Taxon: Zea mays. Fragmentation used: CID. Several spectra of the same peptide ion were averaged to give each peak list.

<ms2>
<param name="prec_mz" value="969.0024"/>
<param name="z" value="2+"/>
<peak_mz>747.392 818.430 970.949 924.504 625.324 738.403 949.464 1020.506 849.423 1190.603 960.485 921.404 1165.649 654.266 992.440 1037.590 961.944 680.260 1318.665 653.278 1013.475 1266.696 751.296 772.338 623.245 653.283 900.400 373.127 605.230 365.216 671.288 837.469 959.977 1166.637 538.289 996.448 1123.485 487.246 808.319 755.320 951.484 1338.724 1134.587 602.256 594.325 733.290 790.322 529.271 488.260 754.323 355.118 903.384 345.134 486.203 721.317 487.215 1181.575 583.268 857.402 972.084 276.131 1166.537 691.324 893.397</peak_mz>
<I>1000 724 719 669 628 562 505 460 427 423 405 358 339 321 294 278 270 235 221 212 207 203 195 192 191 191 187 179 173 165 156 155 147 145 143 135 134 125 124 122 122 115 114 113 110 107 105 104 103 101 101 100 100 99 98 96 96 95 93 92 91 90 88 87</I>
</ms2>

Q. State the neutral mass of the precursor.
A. 1935.990 Da, calculated as (m/z − 1.00728) × 2.

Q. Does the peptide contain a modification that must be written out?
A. No modifications to list.

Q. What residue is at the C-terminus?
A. R, arginine.

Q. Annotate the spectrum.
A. y4 = 538.289 | y5 +S = 625.324 | y6 +L = 738.403 | y7 +V = 837.469 | y8 +S = 924.504 | y9 +L = 1037.590 | y10 +Q = 1165.649 | y11 +T = 1266.696 | b3 +ENE = 373.127 | b4 +L = 486.203 | b6 +NA = 671.288 | b7 +T = 772.338 | b8 +Q = 900.400 | b9 +L = 1013.475 | b3-H2O = 355.118 | b6-H2O = 653.283 | b6-NH3 = 654.266 | b7-H2O = 754.323 | b7-NH3 = 755.320 | b9-NH3 = 996.448 | b11-H2O = 1181.575 | a3 = 345.134 | p-H2O 2+ = 959.977 | p-NH3 2+ = 960.485 | y10 13C = 1166.637

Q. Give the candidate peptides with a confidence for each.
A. {"ENELNATQLSVLSSLYR": "very strong, 99%"}

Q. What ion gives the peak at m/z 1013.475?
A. m/z 1013.475 corresponds to b9, i.e. the first 9 residues (ENELNATQL), charge 1+.

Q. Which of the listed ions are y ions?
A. y4, y5, y6, y7, y8, y9, y10 and y11.

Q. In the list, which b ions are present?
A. b3, b4, b6, b7, b8 and b9.